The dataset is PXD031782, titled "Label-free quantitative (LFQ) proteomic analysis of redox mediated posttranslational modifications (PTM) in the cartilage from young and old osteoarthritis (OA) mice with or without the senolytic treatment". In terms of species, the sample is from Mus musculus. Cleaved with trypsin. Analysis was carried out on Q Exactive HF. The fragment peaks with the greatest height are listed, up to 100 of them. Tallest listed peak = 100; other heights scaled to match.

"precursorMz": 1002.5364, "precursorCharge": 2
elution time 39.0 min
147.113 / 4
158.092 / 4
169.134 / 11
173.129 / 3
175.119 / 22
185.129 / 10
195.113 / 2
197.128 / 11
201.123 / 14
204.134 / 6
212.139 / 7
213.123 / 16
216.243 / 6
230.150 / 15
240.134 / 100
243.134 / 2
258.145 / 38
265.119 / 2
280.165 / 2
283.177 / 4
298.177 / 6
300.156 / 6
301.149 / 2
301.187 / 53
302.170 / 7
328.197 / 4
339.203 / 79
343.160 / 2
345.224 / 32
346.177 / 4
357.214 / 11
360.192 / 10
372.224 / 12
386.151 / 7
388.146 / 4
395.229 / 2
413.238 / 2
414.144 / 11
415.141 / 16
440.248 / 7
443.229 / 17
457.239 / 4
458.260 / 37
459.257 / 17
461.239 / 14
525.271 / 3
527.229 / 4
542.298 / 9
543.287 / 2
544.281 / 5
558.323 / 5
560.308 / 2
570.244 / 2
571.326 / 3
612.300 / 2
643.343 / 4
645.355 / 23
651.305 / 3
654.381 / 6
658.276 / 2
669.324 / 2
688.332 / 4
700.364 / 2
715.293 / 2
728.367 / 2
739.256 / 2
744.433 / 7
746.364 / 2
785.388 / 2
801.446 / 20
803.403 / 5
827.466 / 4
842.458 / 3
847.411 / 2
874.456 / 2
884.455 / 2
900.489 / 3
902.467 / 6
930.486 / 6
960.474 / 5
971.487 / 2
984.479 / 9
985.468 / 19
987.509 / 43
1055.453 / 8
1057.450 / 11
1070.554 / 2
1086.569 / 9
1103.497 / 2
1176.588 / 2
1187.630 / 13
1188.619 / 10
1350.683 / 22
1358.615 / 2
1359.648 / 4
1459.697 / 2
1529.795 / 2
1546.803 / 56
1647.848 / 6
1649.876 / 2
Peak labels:
y1	147.113
int. PV-CO	169.134
int. TV-CO	173.129
int. PV	197.128
int. TV	201.123
y2	204.134
a2	230.150
b2-H2O	240.134
b2	258.145
int. YT	265.119
int. VTP-H2O	280.165
y3-H2O	283.177
int. VTP	298.177
y3	301.187
int. TVT	302.170
b3-H2O	339.203
int. VGEG	343.160
b3	357.214
int. PVY	360.192
y4	372.224
b4-H2O	440.248
y10-NH3^2	457.239
b4	458.260
y5	459.257
int. TPVY	461.239
y6	558.323
int. PVYTV	560.308
y7	645.355
b6	654.381
y9	801.446
b8-H2O	900.489
y10	930.486
y11	987.509
y12	1086.569
y13	1187.630
y14	1350.683
y16-NH3	1529.795
y16	1546.803
y17	1647.848
Peptide: (+57.02)-VTVTPVYTVGEGVSVSAPGK (fair, 75%)
Measured neutral mass: 2003.058 Da